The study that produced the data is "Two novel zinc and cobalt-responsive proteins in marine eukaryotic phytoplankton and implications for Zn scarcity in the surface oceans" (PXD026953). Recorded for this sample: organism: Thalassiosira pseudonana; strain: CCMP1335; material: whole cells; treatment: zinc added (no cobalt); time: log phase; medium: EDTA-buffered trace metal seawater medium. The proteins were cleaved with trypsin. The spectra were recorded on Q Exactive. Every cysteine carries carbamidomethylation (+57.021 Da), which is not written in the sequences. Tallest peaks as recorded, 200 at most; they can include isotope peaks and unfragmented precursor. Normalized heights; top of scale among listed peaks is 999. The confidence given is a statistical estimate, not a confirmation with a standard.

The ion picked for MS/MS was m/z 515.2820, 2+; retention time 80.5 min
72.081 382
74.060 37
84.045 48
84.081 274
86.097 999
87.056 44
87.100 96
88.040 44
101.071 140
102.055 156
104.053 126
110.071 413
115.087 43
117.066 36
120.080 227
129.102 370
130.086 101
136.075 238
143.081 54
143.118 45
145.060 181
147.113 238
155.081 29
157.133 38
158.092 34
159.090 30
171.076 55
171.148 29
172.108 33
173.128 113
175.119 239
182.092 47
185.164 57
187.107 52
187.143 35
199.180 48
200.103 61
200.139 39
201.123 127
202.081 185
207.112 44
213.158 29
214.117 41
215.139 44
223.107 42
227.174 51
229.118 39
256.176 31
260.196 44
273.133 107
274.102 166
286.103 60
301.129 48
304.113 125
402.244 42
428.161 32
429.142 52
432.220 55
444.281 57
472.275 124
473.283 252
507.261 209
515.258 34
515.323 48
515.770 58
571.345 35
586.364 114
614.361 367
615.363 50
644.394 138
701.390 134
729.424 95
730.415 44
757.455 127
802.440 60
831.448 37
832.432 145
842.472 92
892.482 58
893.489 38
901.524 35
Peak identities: immonium V at 72.081 | immonium K-NH3 at 84.081 | immonium L/I at 86.097 | immonium L/I M+1 at 87.100 | immonium D at 88.040 | a2+ at 117.066 | y1-H2O+ at 129.102 | y1-NH3+ at 130.086 | b2+ at 145.060 | y1+ at 147.113 | b3+ at 202.081 | y2+ at 260.196 | y4+ at 472.275 | y5+ at 571.345
Peptide call: SGGASVVPDLK
Estimated confidence: high
Not ruled out: nothing close
Theoretical neutral mass: 1028.5502 Da; Precursor error: -0.8 ppm; Explained intensity: 35%; Backbone bonds with an ion: 6 of 10; Neutral mass: 1028.549 Da; Stretches of unproven order: S1-G2, A4-V6, P8-D9